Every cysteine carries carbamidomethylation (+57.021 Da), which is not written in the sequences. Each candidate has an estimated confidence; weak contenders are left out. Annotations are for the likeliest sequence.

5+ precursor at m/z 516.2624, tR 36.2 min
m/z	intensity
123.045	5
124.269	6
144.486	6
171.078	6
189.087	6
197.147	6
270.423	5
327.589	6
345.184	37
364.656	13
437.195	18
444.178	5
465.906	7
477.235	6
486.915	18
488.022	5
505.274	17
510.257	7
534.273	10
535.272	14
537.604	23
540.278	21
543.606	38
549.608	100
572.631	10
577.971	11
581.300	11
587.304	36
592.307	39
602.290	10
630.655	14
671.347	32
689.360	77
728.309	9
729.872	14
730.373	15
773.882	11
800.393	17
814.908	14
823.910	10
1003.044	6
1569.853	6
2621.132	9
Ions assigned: 171.078 is internal ST-H2O; 189.087 is internal ST; 345.184 is y7++; 437.195 is b7++; 486.915 is b12+++; 505.274 is y5+; 549.608 is b14+++; 587.304 is b15+++; 592.307 is y6+; 671.347 is y7-H2O+; 689.360 is y7+; 729.872 is b12++; 730.373 is b12++ iso1; 800.393 is y8-H2O+; 814.908 is b14-H2O++; 823.910 is b14++
Top hit: DRRNESDKKSIESTIEPSSRTAA
ID confidence: 90%
Modified residues: none | Formula: C103H177N35O42 | Calculated mass: 2576.2790 Da | Error: -1.3 ppm | Source protein: Protein PRRC2C-like (LOC113493000, A0A7E5VE28) | Position in protein: 701-723 | Species: Trichoplusia ni | Order not shown by the fragments: D1-D7, K8-E12, S13-T14, S19-A23

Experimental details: Sample origin: Trichoplusia ni. Experimental condition: strain: High Five cells; material: purified recombinant human UBR4/KCMF1/CALM1 complex with copurified insect proteins; extract: HisTrap affinity and size-exclusion purification. Digested with Asp-N. Run on Orbitrap Exploris 480, fragmented with HCD.